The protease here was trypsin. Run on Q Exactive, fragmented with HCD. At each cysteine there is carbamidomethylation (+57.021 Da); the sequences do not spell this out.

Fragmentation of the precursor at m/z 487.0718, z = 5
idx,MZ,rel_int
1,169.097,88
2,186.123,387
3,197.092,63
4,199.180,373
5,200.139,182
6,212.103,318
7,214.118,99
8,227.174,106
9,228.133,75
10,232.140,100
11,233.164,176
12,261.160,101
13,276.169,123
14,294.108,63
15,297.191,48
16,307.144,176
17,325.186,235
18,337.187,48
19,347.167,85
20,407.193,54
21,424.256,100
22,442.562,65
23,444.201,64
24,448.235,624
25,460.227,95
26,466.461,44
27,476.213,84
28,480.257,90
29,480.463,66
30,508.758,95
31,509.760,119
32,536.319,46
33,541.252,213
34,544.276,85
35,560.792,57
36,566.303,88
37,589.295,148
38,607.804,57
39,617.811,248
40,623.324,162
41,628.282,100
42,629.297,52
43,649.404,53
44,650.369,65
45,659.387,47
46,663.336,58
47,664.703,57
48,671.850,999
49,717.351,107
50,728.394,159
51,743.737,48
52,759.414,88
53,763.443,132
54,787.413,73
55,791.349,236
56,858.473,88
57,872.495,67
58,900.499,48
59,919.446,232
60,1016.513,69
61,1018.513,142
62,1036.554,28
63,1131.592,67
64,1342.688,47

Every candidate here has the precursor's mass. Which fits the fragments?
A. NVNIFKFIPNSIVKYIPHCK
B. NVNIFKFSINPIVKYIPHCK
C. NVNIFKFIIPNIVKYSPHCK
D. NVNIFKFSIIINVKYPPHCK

(C)

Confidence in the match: 99%
Interpreted peaks:
mz,ion
186.123,a2
197.092,b2-NH3
199.180,int. II-CO
200.139,int. NI-CO
212.103,int. PN
214.118,b2
227.174,int. II
228.133,int. NI
233.164,int. IF-CO
261.160,int. IF
276.169,int. FK
307.144,y2
325.186,int. IPN
424.256,int. PNIV
444.201,y3
448.235,y11 3+
460.227,y7 2+
509.760,y8 2+
536.319,b9-H2O 2+
541.252,y4
566.303,y9 2+
623.324,y10 2+
628.282,y5
663.336,y11-NH3 2+
671.850,y11 2+
728.394,y12 2+
791.349,y6
858.473,y14 2+
919.446,y7
1018.513,y8
1131.592,y9
1342.688,y11